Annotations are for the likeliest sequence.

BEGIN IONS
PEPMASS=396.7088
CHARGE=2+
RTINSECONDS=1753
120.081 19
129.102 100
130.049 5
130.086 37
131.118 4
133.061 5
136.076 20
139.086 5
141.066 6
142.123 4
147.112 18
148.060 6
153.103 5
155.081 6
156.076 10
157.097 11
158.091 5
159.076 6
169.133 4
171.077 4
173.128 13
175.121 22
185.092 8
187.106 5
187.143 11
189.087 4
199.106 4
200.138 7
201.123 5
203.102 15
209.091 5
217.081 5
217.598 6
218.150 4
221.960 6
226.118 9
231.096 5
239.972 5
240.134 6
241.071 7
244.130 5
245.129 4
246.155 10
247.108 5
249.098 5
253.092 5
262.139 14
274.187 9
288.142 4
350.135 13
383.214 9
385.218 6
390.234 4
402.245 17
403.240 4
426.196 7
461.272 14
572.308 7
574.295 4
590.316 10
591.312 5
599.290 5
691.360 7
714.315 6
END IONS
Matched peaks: 129.102: y1-18, 130.086: y1-17, 147.112: y1, 185.092: b2-18, 203.102: b2, 244.130: y2-18, 262.139: y2, 390.234: y3, 461.272: y4, 572.308: y5-18, 590.316: y5, 691.360: y6
Putative peptide: TTEAKDK
Match probability: 0.99
Lower-ranked matches: none
PTMs: none
Molecular formula: C32H57N9O14
Theoretical neutral mass: 791.4025 Da
Explained intensity: 39%
Bond coverage: 6 of 6
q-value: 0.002
Order not fixed by the main ion series: none

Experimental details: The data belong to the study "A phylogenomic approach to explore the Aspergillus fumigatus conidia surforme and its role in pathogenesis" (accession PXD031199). Peptides were produced with trypsin as the protease. Note that the instrument was Q Exactive HF.